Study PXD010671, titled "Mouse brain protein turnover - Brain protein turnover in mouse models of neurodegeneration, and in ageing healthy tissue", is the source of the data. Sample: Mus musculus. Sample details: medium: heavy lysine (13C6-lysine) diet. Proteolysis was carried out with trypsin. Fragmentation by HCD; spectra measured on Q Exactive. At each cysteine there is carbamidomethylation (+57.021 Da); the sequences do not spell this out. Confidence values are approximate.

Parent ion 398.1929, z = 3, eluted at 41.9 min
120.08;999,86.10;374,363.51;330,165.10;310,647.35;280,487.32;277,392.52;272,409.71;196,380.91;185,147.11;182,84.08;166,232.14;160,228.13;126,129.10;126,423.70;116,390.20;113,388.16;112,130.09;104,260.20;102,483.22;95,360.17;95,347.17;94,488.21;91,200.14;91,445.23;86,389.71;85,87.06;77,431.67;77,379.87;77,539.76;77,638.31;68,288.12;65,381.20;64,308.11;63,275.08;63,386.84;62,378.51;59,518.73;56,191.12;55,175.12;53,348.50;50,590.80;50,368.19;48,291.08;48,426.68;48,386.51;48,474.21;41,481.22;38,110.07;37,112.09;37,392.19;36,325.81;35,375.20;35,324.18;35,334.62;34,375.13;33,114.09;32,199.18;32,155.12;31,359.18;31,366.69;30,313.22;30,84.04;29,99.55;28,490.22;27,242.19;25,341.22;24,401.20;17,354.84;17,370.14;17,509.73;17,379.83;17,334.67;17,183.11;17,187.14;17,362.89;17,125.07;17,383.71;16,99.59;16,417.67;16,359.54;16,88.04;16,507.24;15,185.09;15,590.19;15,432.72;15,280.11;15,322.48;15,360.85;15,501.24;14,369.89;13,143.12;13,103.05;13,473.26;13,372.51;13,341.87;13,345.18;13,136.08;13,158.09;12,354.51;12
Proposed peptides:
1. NLILAPGEDGR, carrying a calcium ion in place of two protons (+37.947 Da) at an undetermined site 75%
Measured neutral mass: 1191.557 Da
Ion assignments: 86.10 immonium L/I, 87.06 a1, 88.04 immonium D, 112.09 immonium R-NH3, 158.09 y1-NH3, 175.12 y1, 200.14 a2, 228.13 b2, 232.14 y2, 313.22 a3, 322.48 y9(3+), 334.62 y6(2+), 341.22 b3, 347.17 y3, 370.14 y7(2+), 392.19 precursor-H2O(3+), 392.52 precursor-NH3(3+), 417.67 y8-H2O(2+), 426.68 y8(2+), 474.21 y9-H2O(2+), 483.22 y9(2+), 539.76 y10(2+)